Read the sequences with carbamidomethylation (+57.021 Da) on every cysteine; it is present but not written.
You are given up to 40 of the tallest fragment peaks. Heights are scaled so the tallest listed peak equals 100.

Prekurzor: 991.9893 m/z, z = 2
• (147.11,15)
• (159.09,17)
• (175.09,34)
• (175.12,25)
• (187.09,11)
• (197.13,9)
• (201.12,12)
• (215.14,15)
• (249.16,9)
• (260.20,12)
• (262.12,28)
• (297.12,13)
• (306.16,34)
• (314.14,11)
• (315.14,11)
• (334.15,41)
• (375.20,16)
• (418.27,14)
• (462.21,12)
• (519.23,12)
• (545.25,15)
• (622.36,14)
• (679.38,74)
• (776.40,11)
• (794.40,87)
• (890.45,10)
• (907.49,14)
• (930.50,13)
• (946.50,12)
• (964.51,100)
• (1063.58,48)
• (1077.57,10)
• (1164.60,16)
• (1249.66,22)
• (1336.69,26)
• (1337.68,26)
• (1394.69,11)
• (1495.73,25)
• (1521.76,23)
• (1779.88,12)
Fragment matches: 147.11: y1 | 260.20: y2 | 418.27: y4 | 622.36: y6 | 679.38: y7 | 794.40: y8 | 907.49: y9 | 964.51: y10 | 1063.58: y11 | 1249.66: y12 | 1336.69: y13 | 1521.76: y15 | 334.15: b2 | 462.21: b3 | 519.23: b4 | 776.40: y8-H2O | 946.50: y10-H2O | 306.16: a2 | 197.13: TI-H2O internal | 215.14: TI internal | 262.12: GGF internal | 314.14: QGQ internal | 159.09: immonium W | 1337.68: y13 13C
Suggested sequence: FWQGQSWVGLDGGFGTIK
Conf.: 99%
Modifications: none
Formula: C94H131N23O25
Calculated monoisotopic mass: 1981.9686 Da
Precursor mass error: -2.3 ppm
Matched intensity: 74%
Bonds covered: 14 of 17
Order not fixed by the main ion series: F1-W2, G13-F14, G15-T16

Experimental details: Peptides were generated by digestion with trypsin. Acquisition: HCD on Q Exactive Plus.